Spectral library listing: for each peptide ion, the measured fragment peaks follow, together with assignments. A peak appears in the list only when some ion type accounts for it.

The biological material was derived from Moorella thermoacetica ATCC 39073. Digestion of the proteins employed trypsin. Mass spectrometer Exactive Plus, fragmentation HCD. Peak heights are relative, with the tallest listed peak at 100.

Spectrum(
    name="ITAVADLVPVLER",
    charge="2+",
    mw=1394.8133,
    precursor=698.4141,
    mass=[102.055, 143.118, 171.113, 173.092, 175.119, 185.165, 187.144, 197.128, 213.159, 215.139, 229.118, 242.149, 254.150, 268.165, 272.160, 286.140, 286.175, 300.154, 310.212, 343.197, 357.249, 367.233, 385.244, 399.222, 400.220, 417.246, 456.281, 553.292, 571.306, 596.340, 613.365, 712.433, 825.517, 940.544, 1011.581, 1110.650, 1181.688, 1282.735],
    i=[7, 21, 17, 10, 25, 4, 21, 50, 3, 24, 3, 5, 3, 87, 17, 5, 21, 8, 3, 12, 18, 3, 10, 7, 3, 3, 3, 8, 8, 10, 91, 41, 38, 55, 100, 25, 28, 4],
    annotation=["immonium E", "internal-AV-CO", "internal-AV", "internal-TA", "y1", "internal-LV-CO", "a2", "b2-H2O", "internal-LV", "b2", "internal-DL", "internal-AVA", "internal-TAV-H2O", "b3-H2O", "internal-TAV", "internal-VAD", "b3", "internal-ADL", "internal-LVP", "internal-TAVA", "a4", "b4-H2O", "b4", "internal-VADL", "y3-NH3", "y3", "b5", "b6-H2O", "b6", "y5-NH3", "y5", "y6", "y7", "y8", "y9", "y10", "y11", "y12"]
)
Certainty: 99%